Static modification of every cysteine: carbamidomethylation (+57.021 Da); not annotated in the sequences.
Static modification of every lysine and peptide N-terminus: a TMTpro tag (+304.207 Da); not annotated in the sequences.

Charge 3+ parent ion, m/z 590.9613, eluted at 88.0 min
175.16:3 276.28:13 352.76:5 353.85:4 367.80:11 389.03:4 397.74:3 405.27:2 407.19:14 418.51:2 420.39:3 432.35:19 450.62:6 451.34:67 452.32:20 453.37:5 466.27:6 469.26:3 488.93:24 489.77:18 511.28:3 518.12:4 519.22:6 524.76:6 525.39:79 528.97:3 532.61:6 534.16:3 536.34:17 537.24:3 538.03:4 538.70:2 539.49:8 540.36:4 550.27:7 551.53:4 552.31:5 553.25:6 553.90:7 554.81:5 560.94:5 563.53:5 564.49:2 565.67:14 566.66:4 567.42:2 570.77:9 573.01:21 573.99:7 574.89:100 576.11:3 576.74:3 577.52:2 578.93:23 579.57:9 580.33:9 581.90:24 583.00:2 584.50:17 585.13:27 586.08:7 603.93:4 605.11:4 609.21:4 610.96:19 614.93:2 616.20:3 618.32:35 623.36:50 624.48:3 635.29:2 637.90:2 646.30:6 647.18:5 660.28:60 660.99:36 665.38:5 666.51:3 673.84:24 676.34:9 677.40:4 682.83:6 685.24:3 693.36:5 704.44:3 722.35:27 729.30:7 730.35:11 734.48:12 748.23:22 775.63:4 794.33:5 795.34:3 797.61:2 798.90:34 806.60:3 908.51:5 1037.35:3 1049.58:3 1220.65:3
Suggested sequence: ICGVEDAVSEMTR
Match probability: 90%
Alternatives: none close
Modifications: only the fixed ones
Elemental formula: C66[13C]7H124N18[15N]2O26S2
Monoisotopic mass: 1769.8613 Da
Precursor error: +0.5 ppm
Cleavages seen: 9 of 12
Source protein: Phosphoserine phosphatase (PSPH, P78330)
Position in protein: 37-49
Species: Homo sapiens
Precursor neutral mass: 1769.862 Da
Residues whose order the peaks leave open: C2-V4, D6-A7
Assignments:
| m/z | ion |
|---|---|
| 175.16 | y1 |
| 276.28 | y2 |
| 407.19 | y3 |
| 536.34 | y4 |
| 623.36 | y5 |
| 722.35 | y6 |
| 908.51 | y8 |
| 418.51 | b1 |
| 734.48 | b4 |
| 367.80 | b4++ |
| 432.35 | b5++ |
| 1049.58 | b7 |
| 525.39 | b7++ |
| 574.89 | b8++ |
| 618.32 | b9++ |
| 748.23 | b11++ |
| 798.90 | b12++ |
| 673.84 | b10-H2O++ |
| 585.13 | prec-H2O+++ |
| 537.24 | y4 M+1 |
| 624.48 | y5 M+1 |

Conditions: The sample under study is from Homo sapiens. Experimental condition: material: cultured cells; health: pancreatic ductal adenocarcinoma (KRAS mutant); extract: total peptides (global proteome); multiplexed conditions: SCH772984 1 uM vs vehicle (DMSO), 1 h and 24 h; fraction: 16. Proteins were digested with trypsin. Run on Orbitrap Fusion Lumos, fragmented with CID. Low-resolution MS/MS; allow 0.5 m/z on fragment masses.